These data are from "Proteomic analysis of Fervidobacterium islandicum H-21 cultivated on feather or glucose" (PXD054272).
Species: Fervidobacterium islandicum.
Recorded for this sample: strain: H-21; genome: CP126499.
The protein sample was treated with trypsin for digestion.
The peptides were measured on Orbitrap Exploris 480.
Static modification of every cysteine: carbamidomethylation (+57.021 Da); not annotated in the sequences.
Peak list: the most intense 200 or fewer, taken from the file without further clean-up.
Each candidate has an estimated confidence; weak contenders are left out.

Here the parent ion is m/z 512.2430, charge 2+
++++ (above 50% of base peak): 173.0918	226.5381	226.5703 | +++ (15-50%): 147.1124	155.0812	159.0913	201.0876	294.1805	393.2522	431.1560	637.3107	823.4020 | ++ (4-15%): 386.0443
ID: AEWEDVFK
Assignment confidence: confident, 99%
Lower-ranked matches: -
Mods: none; Calculated mass: 1022.4709 Da; Explained intensity: 57%; Bond coverage: 5 of 7; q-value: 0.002; Source protein: ABC transporter substrate-binding protein (NA23_03315, A0AAI8GCY0); Precursor neutral mass: 1022.471 Da; Residues whose order the peaks leave open: A1-E2, E4-D5
Matched peaks: 147.1124 = y1, 294.1805 = y2, 393.2522 = y3, 637.3107 = y5, 823.4020 = y6, 201.0876 = b2, 173.0918 = a2, 431.1560 = int(WED), 159.0913 = immonium W